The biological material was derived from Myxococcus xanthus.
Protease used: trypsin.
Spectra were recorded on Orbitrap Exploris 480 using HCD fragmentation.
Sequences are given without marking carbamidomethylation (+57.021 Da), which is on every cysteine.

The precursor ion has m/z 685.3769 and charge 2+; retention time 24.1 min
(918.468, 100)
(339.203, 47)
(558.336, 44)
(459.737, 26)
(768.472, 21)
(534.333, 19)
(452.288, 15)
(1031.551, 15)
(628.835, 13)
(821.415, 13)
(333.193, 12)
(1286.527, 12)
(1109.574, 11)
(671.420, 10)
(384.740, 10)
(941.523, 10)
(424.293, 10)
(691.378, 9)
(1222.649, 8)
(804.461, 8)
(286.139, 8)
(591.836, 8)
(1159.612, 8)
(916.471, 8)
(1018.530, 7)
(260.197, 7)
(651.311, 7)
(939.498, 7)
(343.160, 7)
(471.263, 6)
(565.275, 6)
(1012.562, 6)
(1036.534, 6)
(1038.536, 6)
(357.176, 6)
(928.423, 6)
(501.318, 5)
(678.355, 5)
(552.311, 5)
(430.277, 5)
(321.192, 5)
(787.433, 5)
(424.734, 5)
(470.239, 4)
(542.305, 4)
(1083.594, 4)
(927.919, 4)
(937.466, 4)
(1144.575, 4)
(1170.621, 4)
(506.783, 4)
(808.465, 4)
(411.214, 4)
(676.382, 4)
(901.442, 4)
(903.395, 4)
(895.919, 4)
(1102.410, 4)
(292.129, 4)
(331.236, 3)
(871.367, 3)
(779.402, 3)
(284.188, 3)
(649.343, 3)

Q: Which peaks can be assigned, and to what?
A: 552.31 y(4) | 821.42 y(7) | 411.21 y(7)(2+) | 918.47 y(8) | 459.74 y(8)(2+) | 1031.55 y(9) | 1159.61 y(10) | 628.84 y(11)(2+) | 339.20 b(3) | 452.29 b(4) | 901.44 y(8)-17 | 321.19 b(3)-18 | 424.29 a(4)

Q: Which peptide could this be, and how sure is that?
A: IPQLPPGDYTLR, probability 99%
Another precursor seems to contribute: ADVAAHITGTVWK [z=2] - 286.14 b(3) | 333.19 y(2) | 357.18 b(4) | 565.28 b(6) | 678.36 b(7) | 691.38 y(6) | 779.40 b(8) | 804.46 y(7) | 941.52 y(8) | 1012.56 y(9) | 1083.59 y(10)